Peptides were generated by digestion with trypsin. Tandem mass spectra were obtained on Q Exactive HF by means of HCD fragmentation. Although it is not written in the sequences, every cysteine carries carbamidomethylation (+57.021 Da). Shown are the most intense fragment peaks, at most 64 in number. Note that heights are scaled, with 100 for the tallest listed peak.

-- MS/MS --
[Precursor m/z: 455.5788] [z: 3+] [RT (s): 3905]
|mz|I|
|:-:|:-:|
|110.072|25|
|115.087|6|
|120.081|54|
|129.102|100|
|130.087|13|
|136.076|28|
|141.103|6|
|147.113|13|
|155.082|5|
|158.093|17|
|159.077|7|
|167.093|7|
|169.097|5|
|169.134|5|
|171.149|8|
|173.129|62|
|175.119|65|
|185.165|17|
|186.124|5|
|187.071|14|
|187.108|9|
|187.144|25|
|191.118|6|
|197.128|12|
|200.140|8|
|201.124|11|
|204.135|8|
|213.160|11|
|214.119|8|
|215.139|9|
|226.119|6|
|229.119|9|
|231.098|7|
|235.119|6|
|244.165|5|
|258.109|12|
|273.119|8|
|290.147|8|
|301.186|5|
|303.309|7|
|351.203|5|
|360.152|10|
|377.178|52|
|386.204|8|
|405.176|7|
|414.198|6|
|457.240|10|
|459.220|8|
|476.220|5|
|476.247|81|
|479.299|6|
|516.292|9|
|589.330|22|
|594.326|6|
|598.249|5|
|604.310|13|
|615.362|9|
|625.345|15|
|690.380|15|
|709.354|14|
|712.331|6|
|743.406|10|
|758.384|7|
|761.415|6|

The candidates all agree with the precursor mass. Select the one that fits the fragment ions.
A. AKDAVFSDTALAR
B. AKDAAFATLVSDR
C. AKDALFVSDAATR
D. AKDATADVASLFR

Candidate B, AKDAAFATLVSDR. Series b and y, matched ions: 3 for A, 11 for B, 3 for C and 3 for D.

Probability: 99%
Labelled peaks: immonium F (120.081); y1-NH3+ (158.093); int DA-CO (159.077); int VS-H2O (169.097); y1+ (175.119); int LV-CO (185.165); int DA (187.071); int VS (187.108); int TL-CO (187.144); int TL-H2O (197.128); b2+ (200.140); int LV (213.160); int TL (215.139); int DAA (258.109); y2-NH3+ (273.119); y2+ (290.147); y3-NH3+ (360.152); y3+ (377.178); b4+ (386.204); int DAAF (405.176); b5+ (457.240); y4-NH3+ (459.220); y4+ (476.247); y5+ (589.330); b6+ (604.310); y6+ (690.380); y7-H2O+ (743.406); b8-H2O+ (758.384); y7+ (761.415)